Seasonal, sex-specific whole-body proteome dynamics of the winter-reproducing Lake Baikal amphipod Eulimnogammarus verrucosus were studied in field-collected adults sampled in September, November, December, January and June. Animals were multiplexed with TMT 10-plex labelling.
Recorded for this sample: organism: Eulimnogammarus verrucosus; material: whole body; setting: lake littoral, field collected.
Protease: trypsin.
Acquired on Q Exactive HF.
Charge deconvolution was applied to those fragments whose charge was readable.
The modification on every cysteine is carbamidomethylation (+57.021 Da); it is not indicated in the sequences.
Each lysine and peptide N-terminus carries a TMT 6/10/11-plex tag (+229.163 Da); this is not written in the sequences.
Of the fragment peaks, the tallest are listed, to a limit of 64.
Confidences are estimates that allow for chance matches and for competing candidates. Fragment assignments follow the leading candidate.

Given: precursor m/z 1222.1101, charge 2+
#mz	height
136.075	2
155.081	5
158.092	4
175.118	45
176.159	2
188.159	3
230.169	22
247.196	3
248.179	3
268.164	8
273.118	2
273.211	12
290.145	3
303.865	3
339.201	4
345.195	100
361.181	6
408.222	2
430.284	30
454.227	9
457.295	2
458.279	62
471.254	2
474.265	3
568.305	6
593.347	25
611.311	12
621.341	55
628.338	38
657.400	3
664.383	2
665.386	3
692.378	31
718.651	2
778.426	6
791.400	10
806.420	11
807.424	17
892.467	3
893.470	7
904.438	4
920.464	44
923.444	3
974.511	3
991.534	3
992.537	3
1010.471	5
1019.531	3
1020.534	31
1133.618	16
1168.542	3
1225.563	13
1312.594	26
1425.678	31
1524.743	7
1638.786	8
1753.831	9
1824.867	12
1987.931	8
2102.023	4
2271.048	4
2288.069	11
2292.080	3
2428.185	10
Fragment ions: 136.08: immonium Y, 155.08: internal-PG, 158.09: y1-NH3, 175.12: y1, 230.17: whole tag, 268.16: internal-PGI, 273.12: y2-NH3, 290.15: y2, 339.20: internal-PGIA, 345.20: b1, 361.18: y3, 430.28: a2, 454.23: internal-PGIAD, 458.28: b2, 474.27: y4, 593.35: a3, 611.31: y6-NH3, 621.34: b3, 628.34: y6, 664.38: a4, 692.38: b4, 778.43: a5, 791.40: y7, 806.42: b5, 892.47: a6, 904.44: y8-H2O, 920.46: b6, 991.53: a7, 992.54: a7 isotope, 1019.53: b7
Best hit: DLYANNVLSGGTSMYPGIADR [0.99]
Error: +0.2 ppm; Intensity explained: 67%; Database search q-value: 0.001; Precursor neutral mass: 2442.206 Da; Residues the ladder does not order: L8-M14, P16-G17